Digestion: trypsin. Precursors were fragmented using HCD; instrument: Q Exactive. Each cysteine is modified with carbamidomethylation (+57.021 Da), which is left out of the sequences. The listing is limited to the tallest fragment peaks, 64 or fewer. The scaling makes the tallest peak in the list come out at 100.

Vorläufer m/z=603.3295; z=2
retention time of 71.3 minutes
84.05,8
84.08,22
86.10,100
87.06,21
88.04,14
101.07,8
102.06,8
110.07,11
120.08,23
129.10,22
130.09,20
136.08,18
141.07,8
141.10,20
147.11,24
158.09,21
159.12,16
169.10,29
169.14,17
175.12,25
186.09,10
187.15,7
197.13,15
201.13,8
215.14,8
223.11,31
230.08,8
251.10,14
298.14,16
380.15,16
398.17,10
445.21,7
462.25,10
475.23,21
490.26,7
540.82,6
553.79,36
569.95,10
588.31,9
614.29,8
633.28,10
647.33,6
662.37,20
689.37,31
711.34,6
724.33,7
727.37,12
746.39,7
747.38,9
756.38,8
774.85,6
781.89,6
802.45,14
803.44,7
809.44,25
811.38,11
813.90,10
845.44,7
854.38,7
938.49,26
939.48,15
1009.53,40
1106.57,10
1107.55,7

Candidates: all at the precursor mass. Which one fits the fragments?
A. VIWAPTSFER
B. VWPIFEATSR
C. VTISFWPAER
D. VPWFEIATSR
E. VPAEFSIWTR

E, which is VPAEFSIWTR. Matched b and y ions stand at 3 for A, 3 for B, 4 for C, 5 for D and 9 for E.

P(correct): 0.99
Identified fragments: 84.05: immonium E-H2O, 86.10: immonium L/I, 102.06: immonium E, 120.08: immonium F, 158.09: y1-NH3, 169.14: a2, 175.12: y1, 197.13: b2, 298.14: internal-PAE, 445.21: internal-PAEF, 462.25: y3, 553.79: y9++, 662.37: y5, 809.44: y6, 938.49: y7, 1009.53: y8, 1106.57: y9